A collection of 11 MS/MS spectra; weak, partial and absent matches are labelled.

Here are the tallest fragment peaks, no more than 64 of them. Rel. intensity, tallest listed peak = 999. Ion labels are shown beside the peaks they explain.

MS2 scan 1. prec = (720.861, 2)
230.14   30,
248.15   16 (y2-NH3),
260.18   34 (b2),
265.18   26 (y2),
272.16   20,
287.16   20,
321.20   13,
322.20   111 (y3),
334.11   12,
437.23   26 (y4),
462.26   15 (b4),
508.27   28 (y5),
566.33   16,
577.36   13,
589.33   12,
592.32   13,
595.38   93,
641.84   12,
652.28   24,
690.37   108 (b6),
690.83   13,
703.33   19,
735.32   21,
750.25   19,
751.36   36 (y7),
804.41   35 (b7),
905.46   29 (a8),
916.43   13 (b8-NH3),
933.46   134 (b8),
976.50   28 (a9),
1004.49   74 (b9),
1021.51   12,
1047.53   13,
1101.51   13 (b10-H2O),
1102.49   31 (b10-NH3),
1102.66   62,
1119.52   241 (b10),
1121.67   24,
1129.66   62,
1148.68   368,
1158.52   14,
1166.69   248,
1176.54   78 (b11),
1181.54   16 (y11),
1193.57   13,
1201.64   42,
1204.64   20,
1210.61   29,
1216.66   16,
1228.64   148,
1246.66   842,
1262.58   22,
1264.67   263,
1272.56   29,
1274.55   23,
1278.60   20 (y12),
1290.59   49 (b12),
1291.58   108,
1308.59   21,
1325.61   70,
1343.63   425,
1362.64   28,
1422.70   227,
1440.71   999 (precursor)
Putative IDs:
1. R[Label:13C(6)]PAMLDNEADGNK[Label:2H(4)] - 0.99

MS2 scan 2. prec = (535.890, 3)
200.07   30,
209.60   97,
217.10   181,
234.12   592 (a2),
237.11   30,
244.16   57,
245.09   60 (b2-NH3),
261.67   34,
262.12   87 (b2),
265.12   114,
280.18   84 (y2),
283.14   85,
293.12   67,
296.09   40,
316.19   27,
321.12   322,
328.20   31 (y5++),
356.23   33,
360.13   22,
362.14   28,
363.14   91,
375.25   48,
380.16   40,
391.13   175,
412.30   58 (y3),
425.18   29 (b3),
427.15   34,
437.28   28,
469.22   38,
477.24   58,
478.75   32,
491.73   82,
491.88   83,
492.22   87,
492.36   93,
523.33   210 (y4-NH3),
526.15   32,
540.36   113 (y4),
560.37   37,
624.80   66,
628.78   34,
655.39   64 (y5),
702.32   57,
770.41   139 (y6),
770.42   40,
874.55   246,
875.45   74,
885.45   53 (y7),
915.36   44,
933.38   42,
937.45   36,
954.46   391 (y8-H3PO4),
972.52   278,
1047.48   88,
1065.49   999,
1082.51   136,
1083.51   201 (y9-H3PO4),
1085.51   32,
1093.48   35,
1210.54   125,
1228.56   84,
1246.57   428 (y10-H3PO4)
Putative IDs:
1. NFYES[Phospho]DDDQK[Label:2H(4)]EK[Label:2H(4)] - 0.98

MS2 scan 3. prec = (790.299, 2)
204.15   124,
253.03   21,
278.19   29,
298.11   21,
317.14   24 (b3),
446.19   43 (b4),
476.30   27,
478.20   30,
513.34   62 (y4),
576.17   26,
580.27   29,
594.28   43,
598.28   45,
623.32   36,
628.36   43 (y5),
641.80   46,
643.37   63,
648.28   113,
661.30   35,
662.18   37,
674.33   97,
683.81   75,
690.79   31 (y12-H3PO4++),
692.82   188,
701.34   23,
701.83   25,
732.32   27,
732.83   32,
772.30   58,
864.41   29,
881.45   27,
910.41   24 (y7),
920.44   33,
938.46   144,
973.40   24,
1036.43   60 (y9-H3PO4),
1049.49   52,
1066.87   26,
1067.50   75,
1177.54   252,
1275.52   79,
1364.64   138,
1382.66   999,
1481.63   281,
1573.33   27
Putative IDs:
1. TSQEGS[Phospho]S[Phospho]DDAER[Label:13C(6)]K[Label:2H(4)] - 0.90

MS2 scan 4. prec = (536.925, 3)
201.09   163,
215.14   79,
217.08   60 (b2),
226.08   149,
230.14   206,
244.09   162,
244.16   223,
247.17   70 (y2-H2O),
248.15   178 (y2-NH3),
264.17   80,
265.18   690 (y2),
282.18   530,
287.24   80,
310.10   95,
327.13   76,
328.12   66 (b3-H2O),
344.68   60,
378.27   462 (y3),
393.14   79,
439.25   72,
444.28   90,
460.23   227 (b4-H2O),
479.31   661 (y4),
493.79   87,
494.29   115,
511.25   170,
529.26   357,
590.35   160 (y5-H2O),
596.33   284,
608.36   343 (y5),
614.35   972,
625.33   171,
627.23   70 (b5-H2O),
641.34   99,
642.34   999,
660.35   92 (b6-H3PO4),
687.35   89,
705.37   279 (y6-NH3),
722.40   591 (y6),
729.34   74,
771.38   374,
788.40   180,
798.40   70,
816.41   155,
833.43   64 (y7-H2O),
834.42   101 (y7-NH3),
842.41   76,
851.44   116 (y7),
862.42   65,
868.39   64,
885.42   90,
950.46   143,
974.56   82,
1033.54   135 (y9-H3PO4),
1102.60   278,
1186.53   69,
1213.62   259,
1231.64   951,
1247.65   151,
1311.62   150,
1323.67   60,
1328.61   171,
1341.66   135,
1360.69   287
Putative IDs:
1. ESEK[Label:2H(4)]S[Phospho]LENETLNK[Label:2H(4)] - 0.65
2. ES[Phospho]EK[Label:2H(4)]SLENETLNK[Label:2H(4)] - 0.30

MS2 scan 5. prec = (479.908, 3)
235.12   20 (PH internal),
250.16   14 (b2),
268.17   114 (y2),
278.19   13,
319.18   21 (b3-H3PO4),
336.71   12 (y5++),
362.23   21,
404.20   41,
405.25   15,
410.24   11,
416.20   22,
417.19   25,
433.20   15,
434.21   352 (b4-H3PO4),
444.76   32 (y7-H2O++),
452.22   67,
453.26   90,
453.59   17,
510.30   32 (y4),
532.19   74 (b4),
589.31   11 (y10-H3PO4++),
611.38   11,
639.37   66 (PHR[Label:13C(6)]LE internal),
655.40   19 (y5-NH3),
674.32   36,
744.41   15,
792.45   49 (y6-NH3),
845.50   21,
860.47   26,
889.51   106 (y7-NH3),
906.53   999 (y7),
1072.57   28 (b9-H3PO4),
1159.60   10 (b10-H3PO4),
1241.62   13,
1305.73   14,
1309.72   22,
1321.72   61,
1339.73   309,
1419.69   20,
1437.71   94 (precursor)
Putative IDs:
1. R[Label:13C(6)]SS[Phospho]DPHR[Label:13C(6)]LESR[Label:13C(6)] - 0.55
2. R[Label:13C(6)]S[Phospho]SDPHR[Label:13C(6)]LESR[Label:13C(6)] - 0.40

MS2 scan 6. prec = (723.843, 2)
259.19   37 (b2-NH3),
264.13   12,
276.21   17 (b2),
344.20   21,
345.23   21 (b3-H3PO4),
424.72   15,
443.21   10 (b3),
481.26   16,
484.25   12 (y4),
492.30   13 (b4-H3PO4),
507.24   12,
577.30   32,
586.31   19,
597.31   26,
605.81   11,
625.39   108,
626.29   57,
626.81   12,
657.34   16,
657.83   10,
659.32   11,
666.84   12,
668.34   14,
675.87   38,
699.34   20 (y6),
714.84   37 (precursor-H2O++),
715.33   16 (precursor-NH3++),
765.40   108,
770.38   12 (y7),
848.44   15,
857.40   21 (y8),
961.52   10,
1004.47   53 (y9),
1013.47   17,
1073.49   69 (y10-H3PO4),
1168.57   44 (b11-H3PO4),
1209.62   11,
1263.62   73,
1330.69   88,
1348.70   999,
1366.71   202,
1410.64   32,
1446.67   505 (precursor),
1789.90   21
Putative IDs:
1. LR[Label:13C(6)]S[Phospho]FSASQSTDR[Label:13C(6)] - 0.90

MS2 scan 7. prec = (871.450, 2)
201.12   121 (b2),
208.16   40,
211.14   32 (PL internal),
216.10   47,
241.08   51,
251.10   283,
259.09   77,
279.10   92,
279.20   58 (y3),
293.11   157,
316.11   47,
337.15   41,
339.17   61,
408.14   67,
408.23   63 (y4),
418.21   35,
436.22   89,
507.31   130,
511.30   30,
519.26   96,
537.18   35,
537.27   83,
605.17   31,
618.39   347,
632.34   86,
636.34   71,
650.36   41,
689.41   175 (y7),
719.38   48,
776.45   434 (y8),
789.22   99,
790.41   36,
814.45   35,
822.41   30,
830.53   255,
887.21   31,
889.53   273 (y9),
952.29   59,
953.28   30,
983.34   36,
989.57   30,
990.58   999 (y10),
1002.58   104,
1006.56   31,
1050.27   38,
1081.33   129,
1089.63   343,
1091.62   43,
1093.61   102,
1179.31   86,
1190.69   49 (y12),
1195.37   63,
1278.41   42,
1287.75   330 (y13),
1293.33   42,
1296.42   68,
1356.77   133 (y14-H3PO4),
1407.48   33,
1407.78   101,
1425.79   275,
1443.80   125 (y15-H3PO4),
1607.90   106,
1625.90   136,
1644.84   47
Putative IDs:
1. SLSS[Phospho]PTVTLSAPLEGAK[Label:2H(4)] - 0.95
2. SLS[Phospho]SPTVTLSAPLEGAK[Label:2H(4)] - 0.05

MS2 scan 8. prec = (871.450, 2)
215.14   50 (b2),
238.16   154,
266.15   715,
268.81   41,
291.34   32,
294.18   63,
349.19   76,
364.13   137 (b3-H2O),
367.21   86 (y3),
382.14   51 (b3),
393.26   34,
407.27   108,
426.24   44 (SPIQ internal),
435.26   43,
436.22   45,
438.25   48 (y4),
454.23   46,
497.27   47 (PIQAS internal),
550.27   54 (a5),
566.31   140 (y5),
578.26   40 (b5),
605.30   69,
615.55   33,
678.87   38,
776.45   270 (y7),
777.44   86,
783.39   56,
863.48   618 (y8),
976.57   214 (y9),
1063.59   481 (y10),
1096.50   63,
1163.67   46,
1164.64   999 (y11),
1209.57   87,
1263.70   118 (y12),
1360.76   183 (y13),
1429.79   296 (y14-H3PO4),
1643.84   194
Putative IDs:
1. LTS[Phospho]PVTSISPIQASEK[Label:2H(4)] - 0.99

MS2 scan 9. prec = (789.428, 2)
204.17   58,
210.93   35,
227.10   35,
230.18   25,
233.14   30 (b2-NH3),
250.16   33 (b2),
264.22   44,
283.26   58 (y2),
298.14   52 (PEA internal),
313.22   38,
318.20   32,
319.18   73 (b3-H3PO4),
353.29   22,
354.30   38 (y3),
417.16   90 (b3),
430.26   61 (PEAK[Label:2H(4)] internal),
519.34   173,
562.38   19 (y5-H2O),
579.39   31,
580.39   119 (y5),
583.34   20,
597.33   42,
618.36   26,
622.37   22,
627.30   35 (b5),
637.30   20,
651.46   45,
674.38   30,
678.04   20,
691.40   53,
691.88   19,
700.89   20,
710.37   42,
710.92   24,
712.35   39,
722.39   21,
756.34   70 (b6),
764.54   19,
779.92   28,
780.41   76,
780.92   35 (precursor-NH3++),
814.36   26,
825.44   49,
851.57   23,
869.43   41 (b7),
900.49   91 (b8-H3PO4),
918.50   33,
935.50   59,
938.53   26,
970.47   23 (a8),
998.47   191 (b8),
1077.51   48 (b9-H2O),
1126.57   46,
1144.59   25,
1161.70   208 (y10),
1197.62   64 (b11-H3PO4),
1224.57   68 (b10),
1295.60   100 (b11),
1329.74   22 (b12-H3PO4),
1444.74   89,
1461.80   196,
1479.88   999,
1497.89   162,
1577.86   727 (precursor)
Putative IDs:
1. SR[Label:13C(6)]S[Phospho]PLELEPEAK[Label:2H(4)]K[Label:2H(4)] - 0.98

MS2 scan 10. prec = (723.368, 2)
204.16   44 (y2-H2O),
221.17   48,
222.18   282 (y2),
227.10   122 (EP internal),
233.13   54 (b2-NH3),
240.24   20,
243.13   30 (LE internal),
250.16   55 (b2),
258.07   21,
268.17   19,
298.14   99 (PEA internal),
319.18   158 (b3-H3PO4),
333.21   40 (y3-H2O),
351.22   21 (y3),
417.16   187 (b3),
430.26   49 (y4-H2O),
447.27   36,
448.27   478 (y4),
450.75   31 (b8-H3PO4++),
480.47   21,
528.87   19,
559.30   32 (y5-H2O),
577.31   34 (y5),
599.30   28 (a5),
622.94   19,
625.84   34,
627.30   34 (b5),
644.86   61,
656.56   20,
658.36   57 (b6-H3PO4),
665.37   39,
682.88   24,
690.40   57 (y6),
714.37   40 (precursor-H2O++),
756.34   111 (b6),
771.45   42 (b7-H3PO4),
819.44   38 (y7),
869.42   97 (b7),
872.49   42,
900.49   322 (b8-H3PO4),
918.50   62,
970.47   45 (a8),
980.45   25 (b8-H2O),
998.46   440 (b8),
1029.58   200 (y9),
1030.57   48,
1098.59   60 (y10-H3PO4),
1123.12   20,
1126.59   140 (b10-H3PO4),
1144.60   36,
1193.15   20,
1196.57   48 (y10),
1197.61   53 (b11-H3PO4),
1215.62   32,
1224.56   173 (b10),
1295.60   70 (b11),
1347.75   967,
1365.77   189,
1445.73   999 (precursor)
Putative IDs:
1. SR[Label:13C(6)]S[Phospho]PLELEPEAK[Label:2H(4)] - 0.99

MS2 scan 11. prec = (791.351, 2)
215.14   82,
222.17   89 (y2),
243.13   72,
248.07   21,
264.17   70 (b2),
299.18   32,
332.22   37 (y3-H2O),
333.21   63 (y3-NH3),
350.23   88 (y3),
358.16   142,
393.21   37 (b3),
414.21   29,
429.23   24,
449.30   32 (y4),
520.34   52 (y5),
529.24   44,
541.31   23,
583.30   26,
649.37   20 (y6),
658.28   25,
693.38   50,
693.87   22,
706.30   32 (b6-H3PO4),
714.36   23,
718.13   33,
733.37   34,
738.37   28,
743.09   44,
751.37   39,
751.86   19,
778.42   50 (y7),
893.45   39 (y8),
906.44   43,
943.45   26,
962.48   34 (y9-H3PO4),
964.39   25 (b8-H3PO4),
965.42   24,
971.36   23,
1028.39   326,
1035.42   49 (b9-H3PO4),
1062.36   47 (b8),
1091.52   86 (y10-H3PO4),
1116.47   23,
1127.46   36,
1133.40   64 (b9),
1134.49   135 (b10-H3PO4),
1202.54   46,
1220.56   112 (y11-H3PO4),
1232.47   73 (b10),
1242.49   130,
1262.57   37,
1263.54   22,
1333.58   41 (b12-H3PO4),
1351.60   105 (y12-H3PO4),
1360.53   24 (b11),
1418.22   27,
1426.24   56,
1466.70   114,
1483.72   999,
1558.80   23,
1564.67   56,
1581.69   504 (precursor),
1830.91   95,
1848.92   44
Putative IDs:
1. K[Label:2H(4)]MEES[Phospho]DEEAVQAK[Label:2H(4)] - 0.99

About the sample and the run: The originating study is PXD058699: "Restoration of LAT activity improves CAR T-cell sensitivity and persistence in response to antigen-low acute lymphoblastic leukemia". The sample was sourced from Homo sapiens. The peptides result from digestion with trypsin. Data acquired on Q Exactive HF-X. These are deconvoluted peaks, so an ion of higher charge, the precursor included, can appear at its 1+ m/z.